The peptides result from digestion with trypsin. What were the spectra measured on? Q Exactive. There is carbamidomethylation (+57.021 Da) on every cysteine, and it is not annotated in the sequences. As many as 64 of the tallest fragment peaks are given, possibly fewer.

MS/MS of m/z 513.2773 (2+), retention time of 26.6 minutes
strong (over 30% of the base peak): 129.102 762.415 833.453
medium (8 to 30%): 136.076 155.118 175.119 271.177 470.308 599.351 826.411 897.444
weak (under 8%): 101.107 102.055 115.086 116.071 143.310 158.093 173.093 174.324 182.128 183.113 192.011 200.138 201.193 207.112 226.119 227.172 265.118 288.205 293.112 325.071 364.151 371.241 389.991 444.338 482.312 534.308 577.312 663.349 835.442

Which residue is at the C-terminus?
That is arginine (R).

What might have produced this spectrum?
KAYEVM(+15.99)IR
Reliability: 99%
Competing matches: none

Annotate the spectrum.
{"762.415": "y6-CH4SO", "833.453": "y7-CH4SO", "175.119": "y1", "136.076": "imm. Y", "599.351": "y5-CH4SO", "470.308": "y4-CH4SO", "897.444": "y7", "826.411": "y6", "271.177": "y2-NH3", "101.107": "a1", "663.349": "y5", "371.241": "y3-CH4SO", "158.093": "y1-NH3", "534.308": "y4", "183.113": "b2-NH3", "288.205": "y2", "182.128": "b2-H2O", "364.151": "int. AYE", "200.138": "b2", "102.055": "imm. E"}

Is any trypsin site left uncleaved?
1, C-terminal to K1.

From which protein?
Cytoplasmic filament protein A (HMPREF9195_01618, A0AA87TEN0, Treponema medium), residues 403 to 410 (not unique: other genes encoding it, 1).

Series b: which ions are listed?
b2.